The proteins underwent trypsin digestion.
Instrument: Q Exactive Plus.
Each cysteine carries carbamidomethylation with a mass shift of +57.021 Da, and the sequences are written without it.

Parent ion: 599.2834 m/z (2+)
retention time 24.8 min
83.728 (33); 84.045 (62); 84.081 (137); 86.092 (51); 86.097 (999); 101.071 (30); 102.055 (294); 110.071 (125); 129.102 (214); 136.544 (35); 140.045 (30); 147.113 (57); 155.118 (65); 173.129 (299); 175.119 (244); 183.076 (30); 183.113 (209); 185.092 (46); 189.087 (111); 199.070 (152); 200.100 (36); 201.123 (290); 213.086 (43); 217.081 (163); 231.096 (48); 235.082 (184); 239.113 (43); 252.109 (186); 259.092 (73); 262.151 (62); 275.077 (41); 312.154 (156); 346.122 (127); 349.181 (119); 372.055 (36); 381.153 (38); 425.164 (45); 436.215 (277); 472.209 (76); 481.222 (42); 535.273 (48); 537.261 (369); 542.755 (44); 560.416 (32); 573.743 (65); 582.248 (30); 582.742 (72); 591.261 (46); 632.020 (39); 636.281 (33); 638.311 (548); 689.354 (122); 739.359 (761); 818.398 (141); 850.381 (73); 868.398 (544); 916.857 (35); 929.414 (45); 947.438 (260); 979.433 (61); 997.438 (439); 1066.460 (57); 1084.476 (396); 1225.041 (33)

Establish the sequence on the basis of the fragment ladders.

Precursor record: m/z 599.2834 | charge 2+ | neutral mass 1196.552 Da.

y-ion ladder, read starting at the C-terminus, from H2O plus a proton (19.018):
y1 175.119: +156.101 = R
y2 262.151: +87.032 = S
y3 349.181: +87.030 = S
y4 436.215: +87.034 = S
y5 537.261: +101.046 = T
y6 638.311: +101.050 = T
y7 739.359: +101.048 = T
y8 868.398: +129.039 = E
y9 997.438: +129.040 = E
y10 1084.476: +87.038 = S
Mass difference, last y ion to MH+: 113.08 = L/I

The matched peptide reads LSEETTTSSSR and has a calculated mass of 1196.552 Da. The masses do not tell L from I, so that choice is not read from the ladders.

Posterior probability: 99%
Fragment ions: 175.119 y1; 262.151 y2; 349.181 y3; 436.215 y4; 537.261 y5; 638.311 y6; 739.359 y7; 868.398 y8; 997.438 y9; 1084.476 y10; 201.123 b2; 850.381 y8-H2O; 979.433 y9-H2O; 1066.460 y10-H2O; 183.113 b2-H2O; 312.154 b3-H2O; 173.129 a2; 189.087 internal TS; 199.070 internal SE-H2O; 213.086 internal ET-H2O; 217.081 internal SE; 231.096 internal ET; 259.092 internal EE; 346.122 internal SEE; 84.045 E-H2O immonium; 86.097 L/I immonium; 102.055 E immonium